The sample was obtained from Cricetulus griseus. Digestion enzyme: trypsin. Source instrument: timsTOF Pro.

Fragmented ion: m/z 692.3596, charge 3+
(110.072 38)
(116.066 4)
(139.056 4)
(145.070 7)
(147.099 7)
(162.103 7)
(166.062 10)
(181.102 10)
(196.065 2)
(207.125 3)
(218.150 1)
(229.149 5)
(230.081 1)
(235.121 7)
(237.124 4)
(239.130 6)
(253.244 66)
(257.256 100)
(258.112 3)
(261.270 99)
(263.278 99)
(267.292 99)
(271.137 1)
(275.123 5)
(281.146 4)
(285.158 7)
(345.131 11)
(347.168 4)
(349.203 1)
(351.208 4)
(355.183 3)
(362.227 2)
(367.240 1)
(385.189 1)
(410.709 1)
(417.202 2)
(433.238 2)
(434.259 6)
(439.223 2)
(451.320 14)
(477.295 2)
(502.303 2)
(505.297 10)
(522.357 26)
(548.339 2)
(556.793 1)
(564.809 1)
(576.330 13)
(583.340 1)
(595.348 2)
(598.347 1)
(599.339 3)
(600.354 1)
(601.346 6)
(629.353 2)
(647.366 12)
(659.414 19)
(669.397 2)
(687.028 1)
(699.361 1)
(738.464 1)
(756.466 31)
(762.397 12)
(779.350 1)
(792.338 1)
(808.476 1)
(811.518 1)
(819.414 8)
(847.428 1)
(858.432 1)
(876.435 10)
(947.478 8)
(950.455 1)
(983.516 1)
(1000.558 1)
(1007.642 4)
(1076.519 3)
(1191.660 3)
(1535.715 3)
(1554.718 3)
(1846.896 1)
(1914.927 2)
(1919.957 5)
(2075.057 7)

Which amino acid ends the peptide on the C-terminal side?
It is lysine (K).

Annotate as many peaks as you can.
y1	451.32
y2	522.36
y3	659.41
y4	756.47
y7^2	564.81
b1	434.26
b2	505.30
b3	576.33
b4	647.37
b5	762.40
b6	819.41
b7	876.44
b8	947.48
b9	1076.52
b4-H2O	629.35
b7-H2O	858.43
b13-H2O	1535.72
a2	477.30
a3	548.34
p	2075.06
Imm-H	110.07

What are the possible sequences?
[+304.2071]-EAAADGGAEQDPHAK[+304.2071] - very strong, 99%

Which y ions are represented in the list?
y1, y2, y3, y4 and y7.